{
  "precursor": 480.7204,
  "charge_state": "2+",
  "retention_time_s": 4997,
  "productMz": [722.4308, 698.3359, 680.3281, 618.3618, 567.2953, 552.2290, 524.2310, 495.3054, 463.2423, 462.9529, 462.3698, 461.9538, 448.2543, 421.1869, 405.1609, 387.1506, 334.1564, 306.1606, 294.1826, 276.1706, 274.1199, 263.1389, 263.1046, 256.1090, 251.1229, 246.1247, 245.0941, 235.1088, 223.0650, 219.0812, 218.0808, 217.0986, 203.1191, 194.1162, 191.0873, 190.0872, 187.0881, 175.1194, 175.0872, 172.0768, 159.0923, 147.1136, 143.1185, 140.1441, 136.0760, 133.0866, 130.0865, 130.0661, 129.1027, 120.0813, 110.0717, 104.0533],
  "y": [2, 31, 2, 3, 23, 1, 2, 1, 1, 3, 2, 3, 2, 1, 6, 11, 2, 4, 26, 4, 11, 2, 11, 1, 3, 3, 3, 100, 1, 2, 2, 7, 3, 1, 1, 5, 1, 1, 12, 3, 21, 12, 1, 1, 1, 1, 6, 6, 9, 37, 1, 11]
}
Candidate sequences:
  DFMSWFK [90%]
PTMs: none | Chemical formula: C47H61N9O11S | Error: +5.3 ppm | Intensity explained: 82% | Bonds covered: 4 of 6 | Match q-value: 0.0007 | Cleavage: one end was not made by the enzyme | Stretches of unproven order: D1-F2, S4-W5
Peak annotations: 104.0533 Imm-M, 120.0813 Imm-F, 129.1027 y1-H2O, 130.0865 y1-NH3, 147.1136 y1, 159.0923 Imm-W, 191.0873 MS-CO internal, 219.0812 MS internal, 235.1088 a2, 245.0941 b2-H2O, 246.1247 SW-CO internal, 256.1090 SW-H2O internal, 263.1046 b2, 274.1199 SW internal, 276.1706 y2-H2O, 294.1826 y2, 306.1606 WF-CO internal, 334.1564 WF internal, 387.1506 MSW-H2O internal, 405.1609 MSW internal, 421.1869 SWF internal, 552.2290 FMSW internal, 567.2953 y4, 680.3281 y5-H2O, 698.3359 y5

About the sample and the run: The sample was taken from Saccharomyces cerevisiae. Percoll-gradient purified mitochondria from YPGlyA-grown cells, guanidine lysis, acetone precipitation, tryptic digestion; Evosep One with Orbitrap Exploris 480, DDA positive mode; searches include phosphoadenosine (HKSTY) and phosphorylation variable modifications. Sample conditions: material: mitochondria; genotype: fmp40 deletion; method: Orbitrap Exploris 480, DDA positive mode. Proteins were subjected to digestion with trypsin. Fragmentation mode: HCD.